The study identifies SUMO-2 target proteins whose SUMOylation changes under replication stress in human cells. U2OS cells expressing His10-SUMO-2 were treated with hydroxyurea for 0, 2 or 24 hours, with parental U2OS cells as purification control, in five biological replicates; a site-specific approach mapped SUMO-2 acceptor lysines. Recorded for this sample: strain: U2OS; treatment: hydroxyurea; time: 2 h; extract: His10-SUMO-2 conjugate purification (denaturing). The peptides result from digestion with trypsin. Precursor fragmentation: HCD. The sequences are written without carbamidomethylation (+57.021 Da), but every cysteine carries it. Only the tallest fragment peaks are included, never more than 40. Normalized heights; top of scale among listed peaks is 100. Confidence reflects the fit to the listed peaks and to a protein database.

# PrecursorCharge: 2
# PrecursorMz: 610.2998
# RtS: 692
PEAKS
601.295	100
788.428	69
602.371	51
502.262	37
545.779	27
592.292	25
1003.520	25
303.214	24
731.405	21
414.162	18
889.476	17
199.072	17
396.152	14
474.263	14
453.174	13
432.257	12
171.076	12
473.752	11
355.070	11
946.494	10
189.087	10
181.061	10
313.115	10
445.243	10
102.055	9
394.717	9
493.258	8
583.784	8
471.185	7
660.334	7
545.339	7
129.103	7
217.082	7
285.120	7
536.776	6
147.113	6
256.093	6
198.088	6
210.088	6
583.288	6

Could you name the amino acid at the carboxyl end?
Lysine, K.

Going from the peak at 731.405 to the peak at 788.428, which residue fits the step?
Between the peaks lies a gap of 57.023, matching glycine (G), for which the residue mass is 57.021.

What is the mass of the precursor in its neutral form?
The value is 1218.585 Da, the product of (m/z − 1.00728) and 2.

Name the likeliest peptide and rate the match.
ESGGTGEGLERK
Confidence in the match: secure, 99%

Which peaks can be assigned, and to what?
147.113 -> y1, 303.214 -> y2, 432.257 -> y3, 545.339 -> y4, 731.405 -> y6, 788.428 -> y7, 394.717 -> y7++, 889.476 -> y8, 445.243 -> y8++, 946.494 -> y9, 473.752 -> y9++, 1003.520 -> y10, 502.262 -> y10++, 545.779 -> y11++, 217.082 -> b2, 129.103 -> y1-H2O, 493.258 -> y10-H2O++, 536.776 -> y11-H2O++, 199.072 -> b2-H2O, 256.093 -> b3-H2O, 313.115 -> b4-H2O, 414.162 -> b5-H2O, 471.185 -> b6-H2O, 102.055 -> a1, 189.087 -> a2, 601.295 -> precursor-H2O++

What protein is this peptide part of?
Zinc finger protein 646 (ZNF646, O15015), residues 753 to 764.

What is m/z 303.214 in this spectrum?
Peak at m/z 303.214, assigned y2: the last 2 residues (RK), charge 1+.

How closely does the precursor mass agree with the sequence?
Calc. m/z 610.2993, error +0.8 ppm.

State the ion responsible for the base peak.
Peak at m/z 601.295, assigned precursor-H2O++: the whole peptide after loss of water.